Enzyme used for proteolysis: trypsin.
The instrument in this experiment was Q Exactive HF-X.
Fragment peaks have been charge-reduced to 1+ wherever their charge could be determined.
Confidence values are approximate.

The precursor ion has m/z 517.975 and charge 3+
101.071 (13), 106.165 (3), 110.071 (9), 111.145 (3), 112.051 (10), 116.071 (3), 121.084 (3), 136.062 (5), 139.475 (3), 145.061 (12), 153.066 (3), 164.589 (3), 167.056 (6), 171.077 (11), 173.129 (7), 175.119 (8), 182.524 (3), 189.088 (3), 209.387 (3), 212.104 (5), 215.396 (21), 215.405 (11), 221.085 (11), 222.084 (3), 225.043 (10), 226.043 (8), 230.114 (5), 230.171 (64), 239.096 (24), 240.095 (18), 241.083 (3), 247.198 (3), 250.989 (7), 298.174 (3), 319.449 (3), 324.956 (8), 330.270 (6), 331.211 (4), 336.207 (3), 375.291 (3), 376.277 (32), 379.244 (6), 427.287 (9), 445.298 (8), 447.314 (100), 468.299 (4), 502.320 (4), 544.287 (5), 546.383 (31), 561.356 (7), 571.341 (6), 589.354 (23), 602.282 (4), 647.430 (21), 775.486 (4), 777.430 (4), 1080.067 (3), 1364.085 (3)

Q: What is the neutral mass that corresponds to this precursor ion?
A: 1550.903 Da, found by subtracting 1.00728 from the m/z and multiplying the difference by 3.

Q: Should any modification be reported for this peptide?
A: Yes, list a TMT 6/10/11-plex tag on K4 and a TMT 6/10/11-plex tag on K11.

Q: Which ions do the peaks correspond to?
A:
y1: 376.277
y2: 447.314
y3: 546.383
y4: 647.430
y5: 775.486
b2: 145.061
b4: 589.354
b6: 777.430
y5-H2O 2+: 379.244
b4-H2O: 571.341
a4: 561.356
int. GSK(+229.16): 502.320
imm. Q: 101.071
whole tag: 230.171

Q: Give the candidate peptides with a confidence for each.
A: SGSK(+229.16)STQTVAK(+229.16)
Posterior probability: 99%
Alternative assignments: n/a

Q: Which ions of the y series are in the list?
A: y1, y2, y3, y4 and y5.

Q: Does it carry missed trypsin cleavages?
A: No cut occurred after K4, so the count is 1.

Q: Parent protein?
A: Microtubule-associated protein 4 (MAP4, P27816), residues 799 to 809.